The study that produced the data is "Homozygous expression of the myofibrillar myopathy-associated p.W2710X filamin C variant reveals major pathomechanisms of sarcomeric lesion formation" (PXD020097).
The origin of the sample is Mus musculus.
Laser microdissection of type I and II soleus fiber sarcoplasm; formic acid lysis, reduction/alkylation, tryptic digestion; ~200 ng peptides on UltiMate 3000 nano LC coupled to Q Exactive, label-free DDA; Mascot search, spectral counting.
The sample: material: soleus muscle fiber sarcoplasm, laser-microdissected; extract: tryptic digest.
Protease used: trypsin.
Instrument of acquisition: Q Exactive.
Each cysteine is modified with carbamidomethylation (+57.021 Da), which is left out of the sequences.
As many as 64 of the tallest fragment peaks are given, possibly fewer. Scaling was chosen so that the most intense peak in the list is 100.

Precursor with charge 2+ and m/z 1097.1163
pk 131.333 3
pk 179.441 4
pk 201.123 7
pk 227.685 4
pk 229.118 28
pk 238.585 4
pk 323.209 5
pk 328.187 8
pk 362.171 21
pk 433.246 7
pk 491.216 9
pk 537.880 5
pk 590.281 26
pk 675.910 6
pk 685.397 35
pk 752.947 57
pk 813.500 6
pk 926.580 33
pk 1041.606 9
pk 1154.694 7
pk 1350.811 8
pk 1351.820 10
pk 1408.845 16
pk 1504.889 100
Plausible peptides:
  VEVFDVPGPVLDLKPVVTNR - 0.99
Formula: C101H165N25O29
Theoretical neutral mass: 2192.2205 Da
Precursor mass error: -1.1 ppm
Explained intensity: 88%
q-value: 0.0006
Measured neutral mass: 2192.218 Da
Residues the ladder does not order: V1-E2, F4-D5, P7-G8, P9-V10, P15-R20
Peaks accounted for: 201.123 = a2 | 229.118 = b2 | 328.187 = b3 | 362.171 = int. VFD | 491.216 = int. EVFD | 590.281 = b5 | 675.910 = y12^2+ | 685.397 = y6 | 752.947 = y14^2+ | 813.500 = y7 | 926.580 = y8 | 1041.606 = y9 | 1154.694 = y10 | 1350.811 = y12 | 1351.820 = y12 M+1 | 1504.889 = y14